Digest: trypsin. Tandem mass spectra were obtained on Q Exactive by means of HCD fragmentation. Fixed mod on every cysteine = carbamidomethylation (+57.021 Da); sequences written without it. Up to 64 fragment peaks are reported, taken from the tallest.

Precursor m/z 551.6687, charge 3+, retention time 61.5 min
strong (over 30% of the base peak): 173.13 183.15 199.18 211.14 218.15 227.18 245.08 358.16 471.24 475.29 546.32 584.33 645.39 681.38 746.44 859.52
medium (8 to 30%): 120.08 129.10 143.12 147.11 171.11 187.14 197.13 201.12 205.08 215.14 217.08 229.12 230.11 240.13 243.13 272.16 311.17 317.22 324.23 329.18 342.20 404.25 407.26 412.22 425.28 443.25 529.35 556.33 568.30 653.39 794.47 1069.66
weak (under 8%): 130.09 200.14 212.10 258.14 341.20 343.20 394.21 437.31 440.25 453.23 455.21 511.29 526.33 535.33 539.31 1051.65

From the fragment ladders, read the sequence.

At charge 3+, a precursor m/z of 551.6687 gives a neutral mass of 1651.984 Da.

y ladder, read from the C-terminal end, beginning with water plus a proton (19.018):
y1 147.11: +128.09 = K
y2 218.15: +71.04 = A
y3 317.22: +99.07 = V
y4 404.25: +87.03 = S
y5 475.29: +71.04 = A
y6 546.32: +71.03 = A
y7 645.39: +99.07 = V
y8 746.44: +101.05 = T
y9 859.52: +113.08 = L/I
y11 1069.66: +210.14 = a gap (could be L/I + P, in either order)
The last y ion falls 583.33 short of MH+, which corresponds to residues not identified by this step

The b ions, taken from the N-terminus, build up from a proton (1.007):
b2 227.18: +226.17 = a gap consistent with L/I + L/I
b3 342.20: +115.02 = D
b4 471.24: +129.04 = E
b5 584.33: +113.09 = L/I
b6 681.38: +97.05 = P
b7 794.47: +113.09 = L/I

Partial sequence: [226.17 Da]DELPLLTVAASVAK. Read L as L or I.

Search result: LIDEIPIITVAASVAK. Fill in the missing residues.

226.17 Da is LI, whose residues add up to 226.168.
Peptide mass: 1651.976 Da (calculated).

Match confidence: high
Assignments:
129.10 y1-H2O
130.09 y1-NH3
143.12 VA-CO internal
147.11 y1
171.11 VA internal
183.15 IP-CO internal
187.14 IT-CO internal
197.13 IT-H2O internal
199.18 a2
200.14 y2-H2O
201.12 y2-NH3
211.14 IP internal
212.10 AAS-H2O internal
215.14 IT internal
217.08 DE-CO internal
218.15 y2
227.18 b2
229.12 ID internal
230.11 AAS internal
240.13 ASV-H2O internal
243.13 EI internal
245.08 DE internal
258.14 ASV internal
272.16 TVA internal
317.22 y3
324.23 IPI internal
329.18 VAAS internal
342.20 b3
343.20 TVAA internal
358.16 IDE internal
404.25 y4
425.28 PIIT internal
437.31 IPII internal
443.25 a4
453.23 b4-H2O
455.21 DEIP internal
471.24 b4
475.29 y5
526.33 y11-H2O^2
535.33 y11^2
546.32 y6
556.33 a5
584.33 b5
645.39 y7
653.39 a6
681.38 b6
746.44 y8
794.47 b7
859.52 y9
1051.65 y11-H2O
1069.66 y11